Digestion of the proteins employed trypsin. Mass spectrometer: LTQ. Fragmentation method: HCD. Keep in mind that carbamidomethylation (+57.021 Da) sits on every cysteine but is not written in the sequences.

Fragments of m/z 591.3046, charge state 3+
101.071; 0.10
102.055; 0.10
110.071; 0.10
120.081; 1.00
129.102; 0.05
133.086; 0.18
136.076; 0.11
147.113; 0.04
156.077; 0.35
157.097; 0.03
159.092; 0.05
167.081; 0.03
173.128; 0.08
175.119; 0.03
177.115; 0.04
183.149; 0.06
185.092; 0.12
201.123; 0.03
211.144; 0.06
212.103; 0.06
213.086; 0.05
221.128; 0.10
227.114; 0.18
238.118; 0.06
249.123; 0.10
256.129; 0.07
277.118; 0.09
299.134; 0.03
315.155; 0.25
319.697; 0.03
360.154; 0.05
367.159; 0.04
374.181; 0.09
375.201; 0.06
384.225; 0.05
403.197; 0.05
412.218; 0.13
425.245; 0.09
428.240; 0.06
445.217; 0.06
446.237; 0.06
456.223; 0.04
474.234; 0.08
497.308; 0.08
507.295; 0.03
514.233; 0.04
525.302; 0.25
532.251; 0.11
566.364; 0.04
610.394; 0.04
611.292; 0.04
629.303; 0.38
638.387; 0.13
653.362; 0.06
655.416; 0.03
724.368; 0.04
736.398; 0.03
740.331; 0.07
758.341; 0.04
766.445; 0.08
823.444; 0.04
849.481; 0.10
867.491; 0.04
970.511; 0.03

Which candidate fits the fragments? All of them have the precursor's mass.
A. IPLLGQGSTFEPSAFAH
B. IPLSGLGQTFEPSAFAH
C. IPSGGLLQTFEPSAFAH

(C)

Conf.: almost certain, 99%
Fragment ions:
- imm(F), 120.08
- y6, 629.30
- y1, 156.08
- y6^2, 315.16
- b6, 525.30
- y2, 227.11
- b5, 412.22
- b7, 638.39
- int(PS), 185.09
- y5, 532.25
- imm(E), 102.06
- imm(H), 110.07
- int(TF-CO), 221.13
- b9-H2O, 849.48
- int(TF), 249.12
- imm(Q), 101.07
- y3, 374.18
- int(FE), 277.12
- b8, 766.45
- int(PSAFA), 474.23
- a6, 497.31
- y7-H2O, 740.33
- int(PSA), 256.13
- a2, 183.15
- y4, 445.22
- int(PSA-H2O), 238.12
- b2, 211.14
- a5, 384.23
- int(PSAF), 403.20
- y7, 758.34
- a7, 610.39
- b9, 867.49
- y6-H2O, 611.29
- int(PS-H2O), 167.08
- int(PS-CO), 157.10
- int(PSGG), 299.13
- b6-H2O, 507.30